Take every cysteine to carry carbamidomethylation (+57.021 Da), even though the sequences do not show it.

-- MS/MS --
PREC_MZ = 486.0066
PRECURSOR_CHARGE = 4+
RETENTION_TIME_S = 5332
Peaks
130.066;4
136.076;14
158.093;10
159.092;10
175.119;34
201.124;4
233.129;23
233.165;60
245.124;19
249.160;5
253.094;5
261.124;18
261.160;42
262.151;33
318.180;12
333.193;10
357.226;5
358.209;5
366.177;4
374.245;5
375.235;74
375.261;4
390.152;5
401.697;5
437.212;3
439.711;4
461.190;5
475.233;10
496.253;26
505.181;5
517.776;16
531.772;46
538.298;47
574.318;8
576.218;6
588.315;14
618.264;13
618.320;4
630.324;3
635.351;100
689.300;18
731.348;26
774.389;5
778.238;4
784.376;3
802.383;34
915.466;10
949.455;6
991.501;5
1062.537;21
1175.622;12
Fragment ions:
- 136.076: Y immonium
- 158.093: y1-NH3
- 175.119: y1
- 201.124: internal IS
- 233.129: internal PY-CO
- 233.165: a2
- 245.124: y2-NH3
- 253.094: internal DH
- 261.124: internal PY
- 261.160: b2
- 262.151: y2
- 318.180: y5^2
- 357.226: y3-H2O
- 358.209: y3-NH3
- 366.177: internal LDH
- 374.245: b3
- 375.235: y3
- 390.152: internal DHH
- 437.212: internal HDAL
- 461.190: internal HHDA
- 496.253: b8^2
- 505.181: internal DHHD
- 531.772: b9^2
- 538.298: y4
- 588.315: b10^2
- 618.320: y5-NH3
- 635.351: y5
- 991.501: b8
- 1062.537: b9
- 1175.622: b10
Top hit: LFILDHHDALMPYISR [99%]
PTMs: none; Precursor error: -0.3 ppm; Share of listed intensity explained: 77%; Bonds covered: 10 of 15; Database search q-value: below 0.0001; Residues the ladder does not order: L1-F2, L4-D8

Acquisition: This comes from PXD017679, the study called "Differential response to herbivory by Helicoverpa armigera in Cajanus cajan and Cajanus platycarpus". The biological source of the sample is Cajanus cajan. The sample: material: leaf. Cleaved with trypsin. The measurements were made on Q Exactive HF.